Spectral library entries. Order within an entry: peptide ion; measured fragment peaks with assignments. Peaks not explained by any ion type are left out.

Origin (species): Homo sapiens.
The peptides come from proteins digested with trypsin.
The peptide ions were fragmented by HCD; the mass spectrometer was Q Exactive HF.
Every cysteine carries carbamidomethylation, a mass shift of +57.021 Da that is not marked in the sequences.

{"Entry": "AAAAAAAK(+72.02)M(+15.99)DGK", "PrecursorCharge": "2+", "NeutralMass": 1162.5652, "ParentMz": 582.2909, "mz_values": [204.134, 214.119, 257.161, 285.156, 319.162, 328.200, 356.195, 369.174, 402.200, 427.230, 466.198, 602.320, 666.317, 673.353, 737.349, 744.389, 808.391, 879.419, 886.469, 950.466, 1021.492], "intensity_values": [62, 999, 147, 456, 117, 102, 168, 64, 104, 90, 235, 103, 195, 185, 410, 175, 441, 306, 90, 90, 70], "label": ["y2", "b3", "a4", "b4", "y3", "a5", "b5", "y6++", "y4-CH4SO", "b6", "y4", "y5-CH4SO", "y5", "y6-CH4SO", "y6", "y7-CH4SO", "y7", "y8", "y9-CH4SO", "y9", "y10"]}
Est. probability: 90%

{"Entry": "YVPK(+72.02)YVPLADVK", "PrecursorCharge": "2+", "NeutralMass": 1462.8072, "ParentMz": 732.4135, "mz_values": [235.144, 245.126, 246.182, 263.140, 270.182, 298.176, 361.205, 397.208, 461.240, 532.316, 560.306, 601.344, 642.386, 741.453, 904.506, 1104.619, 1201.674], "intensity_values": [773, 272, 585, 129, 429, 616, 125, 307, 520, 116, 510, 999, 867, 192, 365, 139, 216], "label": ["a2", "b2-H2O", "y2", "b2", "PK(+72.02)-CO internal", "PK(+72.02) internal", "y3", "PLAD internal", "PK(+72.02)Y internal", "a4", "b4", "y10++", "y6", "y7", "y8", "y9", "y10"]}
Est. probability: 90%